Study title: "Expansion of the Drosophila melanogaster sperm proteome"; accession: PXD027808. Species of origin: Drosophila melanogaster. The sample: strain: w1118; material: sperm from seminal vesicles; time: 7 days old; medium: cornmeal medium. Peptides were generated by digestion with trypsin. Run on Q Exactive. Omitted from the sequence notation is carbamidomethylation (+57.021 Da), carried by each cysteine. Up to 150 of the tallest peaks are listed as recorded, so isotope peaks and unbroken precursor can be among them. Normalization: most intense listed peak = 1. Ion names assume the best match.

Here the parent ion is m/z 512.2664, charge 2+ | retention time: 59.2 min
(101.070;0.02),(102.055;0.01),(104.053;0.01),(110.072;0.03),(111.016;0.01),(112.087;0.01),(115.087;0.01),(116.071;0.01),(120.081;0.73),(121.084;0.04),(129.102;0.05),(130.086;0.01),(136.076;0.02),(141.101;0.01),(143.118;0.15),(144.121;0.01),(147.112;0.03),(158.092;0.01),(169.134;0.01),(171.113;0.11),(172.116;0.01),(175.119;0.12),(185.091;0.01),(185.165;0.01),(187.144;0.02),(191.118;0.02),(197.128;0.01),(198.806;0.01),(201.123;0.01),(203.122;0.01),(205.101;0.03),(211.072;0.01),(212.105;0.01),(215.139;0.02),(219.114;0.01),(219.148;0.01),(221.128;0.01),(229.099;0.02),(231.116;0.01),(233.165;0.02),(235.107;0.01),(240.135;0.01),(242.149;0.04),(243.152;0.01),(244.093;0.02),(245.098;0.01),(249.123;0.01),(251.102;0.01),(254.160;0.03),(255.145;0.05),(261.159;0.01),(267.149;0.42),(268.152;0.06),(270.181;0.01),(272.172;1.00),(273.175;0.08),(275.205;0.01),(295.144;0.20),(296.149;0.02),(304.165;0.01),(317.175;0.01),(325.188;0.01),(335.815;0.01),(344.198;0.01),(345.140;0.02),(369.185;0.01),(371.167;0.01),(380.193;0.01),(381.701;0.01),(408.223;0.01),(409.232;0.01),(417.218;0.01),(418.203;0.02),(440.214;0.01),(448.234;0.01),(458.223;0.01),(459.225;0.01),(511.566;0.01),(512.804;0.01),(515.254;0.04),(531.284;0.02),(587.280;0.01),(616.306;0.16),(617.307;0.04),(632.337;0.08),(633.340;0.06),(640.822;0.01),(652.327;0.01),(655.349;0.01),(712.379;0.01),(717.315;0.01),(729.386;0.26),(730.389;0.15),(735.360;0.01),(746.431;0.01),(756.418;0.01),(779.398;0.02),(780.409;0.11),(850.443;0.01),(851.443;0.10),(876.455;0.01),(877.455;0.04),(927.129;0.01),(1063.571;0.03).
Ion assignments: 175.119: y1 +R, 272.172: y2 +P, 515.254: y4 +QD, 616.306: y5 +T, 729.386: y6 +L, 876.455: y7 +F, 295.144: b2 +FF, 408.223: b3 +L, 158.092: y1-17, 254.160: y2-18, 255.145: y2-17, 369.185: y3-18, 249.123: y4-18(2+), 267.149: a2, 187.144: int(LT-28), 197.128: int(LT-18), 215.139: int(LT), 233.165: int(FL-28), 244.093: int(QD), 261.159: int(FL), 345.140: int(TQD), 458.223: int(LTQD), 101.070: imm(Q), 112.087: imm(R-17), 120.081: imm(F), 121.084: imm(F) iso1, 245.098: int(QD) iso1, 268.152: a2 iso1, 273.175: y2 iso1, 296.149: b2 iso1, 617.307: y5 iso1, 730.389: y6 iso1
Possible identities:
  FFLTQDPR | 0.99
Modified residues: none
Share of listed intensity explained: 73%
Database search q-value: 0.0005
Measured neutral mass: 1022.518 Da
Residues whose order the peaks leave open: Q5-D6